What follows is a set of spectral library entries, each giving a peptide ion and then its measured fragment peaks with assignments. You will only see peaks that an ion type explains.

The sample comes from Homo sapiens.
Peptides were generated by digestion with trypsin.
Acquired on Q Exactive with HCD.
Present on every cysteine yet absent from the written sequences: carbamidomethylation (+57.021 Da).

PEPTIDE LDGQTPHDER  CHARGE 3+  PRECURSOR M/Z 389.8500
Peak: 101.0712 / 24 (Q immonium) | Peak: 110.0715 / 31 (H immonium) | Peak: 175.1189 / 100 (y1) | Peak: 201.1234 / 24 (a2) | Peak: 278.6270 / 21 (y4^2+) | Peak: 301.1134 / 21 (internal DGQ) |
Peak: 304.1613 / 64 (y2) | Peak: 327.1534 / 35 (y5^2+) | Peak: 419.1834 / 24 (y3) | Peak: 653.2994 / 80 (y5) | Peak: 754.3469 / 19 (y6)
Probability: 0.99

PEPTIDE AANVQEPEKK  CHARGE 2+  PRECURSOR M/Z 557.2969
Peak: 115.0869 / 45 (a2) | Peak: 129.1024 / 100 (y1-H2O) | Peak: 130.0865 / 25 (y1-NH3) | Peak: 143.0816 / 57 (b2) | Peak: 147.1128 / 85 (y1) | Peak: 186.0875 / 42 (internal AN) |
Peak: 228.1344 / 36 (internal VQ) | Peak: 257.1244 / 94 (b3) | Peak: 275.2078 / 38 (y2) | Peak: 328.1976 / 34 (a4) | Peak: 355.1979 / 32 (internal PEK) | Peak: 356.1928 / 27 (b4) |
Peak: 486.2616 / 34 (y8^2+) | Peak: 501.3031 / 68 (y4) | Peak: 521.7810 / 21 (y9^2+) | Peak: 630.3455 / 27 (y5) | Peak: 741.3795 / 36 (y6-NH3) | Peak: 758.4044 / 63 (y6) |
Peak: 857.4741 / 35 (y7) | Peak: 971.5145 / 29 (y8)
Probability: 0.99

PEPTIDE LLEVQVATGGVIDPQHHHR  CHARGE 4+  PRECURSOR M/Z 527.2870
Peak: 101.0714 / 28 (Q immonium) | Peak: 110.0716 / 62 (H immonium) | Peak: 175.1190 / 65 (y1) | Peak: 199.1805 / 86 (a2) | Peak: 216.0982 / 27 (internal TGG) | Peak: 227.1755 / 39 (b2) |
Peak: 312.1776 / 27 (y2) | Peak: 356.2187 / 26 (b3) | Peak: 406.2068 / 100 (y6^2+) | Peak: 449.2365 / 24 (y3) | Peak: 626.8184 / 30 (y11^2+) | Peak: 677.3419 / 25 (y12^2+) |
Peak: 811.4070 / 68 (y6)
Probability: 0.99

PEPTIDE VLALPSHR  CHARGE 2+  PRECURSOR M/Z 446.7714
Peak: 110.0716 / 21 (H immonium) | Peak: 158.0924 / 19 (y1-NH3) | Peak: 175.1190 / 100 (y1) | Peak: 185.1649 / 37 (a2) | Peak: 213.1598 / 30 (b2) | Peak: 284.1968 / 16 (b3) |
Peak: 496.2626 / 35 (y4) | Peak: 680.3845 / 27 (y6)
Probability: 0.95